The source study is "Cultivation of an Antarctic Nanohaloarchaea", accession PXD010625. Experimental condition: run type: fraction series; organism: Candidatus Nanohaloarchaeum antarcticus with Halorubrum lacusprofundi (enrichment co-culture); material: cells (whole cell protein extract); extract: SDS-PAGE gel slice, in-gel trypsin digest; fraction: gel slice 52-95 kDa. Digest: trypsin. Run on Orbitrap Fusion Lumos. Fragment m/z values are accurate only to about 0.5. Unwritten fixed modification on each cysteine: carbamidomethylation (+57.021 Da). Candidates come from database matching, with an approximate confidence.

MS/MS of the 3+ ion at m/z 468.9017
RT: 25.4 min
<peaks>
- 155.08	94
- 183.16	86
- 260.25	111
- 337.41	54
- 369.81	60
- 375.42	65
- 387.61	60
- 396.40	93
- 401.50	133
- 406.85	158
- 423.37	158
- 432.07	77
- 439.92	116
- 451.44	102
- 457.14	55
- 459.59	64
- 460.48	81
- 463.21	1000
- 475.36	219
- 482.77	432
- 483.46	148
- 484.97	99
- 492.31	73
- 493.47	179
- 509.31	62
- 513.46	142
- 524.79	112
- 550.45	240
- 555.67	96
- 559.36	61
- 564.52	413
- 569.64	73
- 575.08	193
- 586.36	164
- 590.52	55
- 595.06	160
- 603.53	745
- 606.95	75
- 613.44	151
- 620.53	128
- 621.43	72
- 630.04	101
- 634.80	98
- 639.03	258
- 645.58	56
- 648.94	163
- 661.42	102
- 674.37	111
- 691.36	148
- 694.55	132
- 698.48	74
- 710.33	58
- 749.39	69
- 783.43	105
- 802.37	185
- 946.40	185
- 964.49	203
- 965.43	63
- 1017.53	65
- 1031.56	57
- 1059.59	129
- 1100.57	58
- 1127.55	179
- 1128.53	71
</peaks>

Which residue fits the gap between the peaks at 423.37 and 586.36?
That is a gap of 162.99, so it matches tyrosine (Y) (residue mass 163.06).

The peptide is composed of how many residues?
It has 11 residues.

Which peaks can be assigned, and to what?
183.16,b2-NH3
260.25,y2
337.41,b6-H2O^2
423.37,y3
463.21,prec-H2O^3
482.77,b8-H2O^2
493.47,y7^2
559.36,b5-NH3
564.52,b9-H2O^2
575.08,y8^2
586.36,y4
603.53,y9^2
630.04,b10^2 or y10-H2O^2
639.03,y10^2
691.36,b6
964.49,b8-H2O
1127.55,b9-H2O

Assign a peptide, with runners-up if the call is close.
{"QAGYRDQYYIK": 0.99}

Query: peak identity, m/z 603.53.
Peak at m/z 603.53, assigned y9^2: the last 9 residues (GYRDQYYIK), charge 2+.

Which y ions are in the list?
y2, y3, y4, y7, y8, y9 and y10.

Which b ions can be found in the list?
b6.

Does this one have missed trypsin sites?
1 missed: after R5.